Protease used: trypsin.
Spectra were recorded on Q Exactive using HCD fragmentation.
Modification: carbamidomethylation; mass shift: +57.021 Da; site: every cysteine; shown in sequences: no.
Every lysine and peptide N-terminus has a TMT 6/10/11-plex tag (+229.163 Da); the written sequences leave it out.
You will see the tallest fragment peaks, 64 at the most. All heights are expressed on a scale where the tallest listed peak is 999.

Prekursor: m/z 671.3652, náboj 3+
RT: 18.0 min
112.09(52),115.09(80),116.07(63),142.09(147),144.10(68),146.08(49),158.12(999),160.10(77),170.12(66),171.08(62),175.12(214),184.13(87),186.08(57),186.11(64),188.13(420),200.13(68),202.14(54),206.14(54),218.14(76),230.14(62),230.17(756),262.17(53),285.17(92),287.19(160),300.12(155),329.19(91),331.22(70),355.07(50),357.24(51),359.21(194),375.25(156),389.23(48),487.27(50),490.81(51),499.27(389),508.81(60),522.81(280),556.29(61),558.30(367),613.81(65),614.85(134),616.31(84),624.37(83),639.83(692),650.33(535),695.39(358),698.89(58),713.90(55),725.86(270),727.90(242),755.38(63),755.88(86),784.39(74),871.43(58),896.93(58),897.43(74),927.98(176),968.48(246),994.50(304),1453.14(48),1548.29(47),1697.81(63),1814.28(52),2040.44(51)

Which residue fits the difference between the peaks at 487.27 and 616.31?
It works out to 129.04, which fits glutamate (E) (residue mass 129.04).

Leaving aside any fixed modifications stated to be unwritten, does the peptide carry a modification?
No modification to report.

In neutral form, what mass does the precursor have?
The value is 2011.074 Da, the product of (m/z − 1.00728) and 3.

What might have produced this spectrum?
#1 EQEAKPSPEPAAGSR | very high

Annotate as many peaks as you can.
- y1, 175.12
- y6, 558.30
- y8, 784.39
- y9, 871.43
- y10, 968.48
- y12^2, 698.89
- b1, 359.21
- b2, 487.27
- b3, 616.31
- b5^2, 522.81
- b7^2, 614.85
- b9^2, 727.90
- a1, 331.22
- imm R-NH3, 112.09
- cleaved tag, 230.17

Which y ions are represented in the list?
y1, y6, y8, y9, y10 and y12.

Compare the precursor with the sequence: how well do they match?
Theoretical m/z = 671.3653, thus error = -0.1 ppm.

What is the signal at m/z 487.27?
You are looking at b2 at m/z 487.27, which corresponds to the first 2 residues (EQ), charge 1+.